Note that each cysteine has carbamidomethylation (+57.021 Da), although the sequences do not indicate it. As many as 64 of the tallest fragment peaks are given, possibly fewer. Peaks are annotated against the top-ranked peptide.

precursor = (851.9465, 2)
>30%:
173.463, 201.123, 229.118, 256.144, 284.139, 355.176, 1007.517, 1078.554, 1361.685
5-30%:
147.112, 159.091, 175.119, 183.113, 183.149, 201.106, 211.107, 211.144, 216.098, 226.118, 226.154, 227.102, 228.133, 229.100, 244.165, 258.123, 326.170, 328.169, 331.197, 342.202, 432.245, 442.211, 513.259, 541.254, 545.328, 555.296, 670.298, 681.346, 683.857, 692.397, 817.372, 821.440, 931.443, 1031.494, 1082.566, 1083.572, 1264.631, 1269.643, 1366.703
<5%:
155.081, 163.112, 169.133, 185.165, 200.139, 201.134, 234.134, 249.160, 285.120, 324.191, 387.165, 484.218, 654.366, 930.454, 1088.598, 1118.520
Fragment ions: y1 147.112, y2 244.165, y3 331.197, y4 432.245, y5 545.328, y6 692.397, y7 821.440, y8 1007.517, y9 1078.554, y10 1264.631, y11 1361.685, y11++ 681.346, b2 229.118, b3 342.202, y2-H2O 226.154, b2-H2O 211.107, b3-H2O 324.191, a2 201.123, int. IP-CO 183.149, int. IP 211.144, int. PW-CO 256.144, int. WA 258.123, int. PW 284.139, int. PWA 355.176, int. AWE 387.165, int. PWAW 541.254, int. PWAWE 670.298, imm W 159.091
Likeliest peptide: EVIPWAWEFLTSPK
Match probability: 99%
Other possibilities: -
Modified residues: none
Molecular formula: C84H119N17O21
Error: +1.1 ppm
Explained intensity: 74%
Backbone bonds with an ion: 12 of 13
Order not shown by the fragments: E1-V2

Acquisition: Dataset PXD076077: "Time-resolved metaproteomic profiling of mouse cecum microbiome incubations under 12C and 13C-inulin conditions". Mouse cecal microbial communities were incubated anaerobically in diluted medium with inulin, either unlabeled or uniformly 13C-labeled, to trace substrate assimilation into proteins by proteomic stable isotope probing. Samples were taken over a 24-hour time course (0–24 h) with biological replicates and analysed by label-free metaproteomics. Proteolysis: trypsin. Acquisition details: instrument Orbitrap Fusion, fragmentation HCD.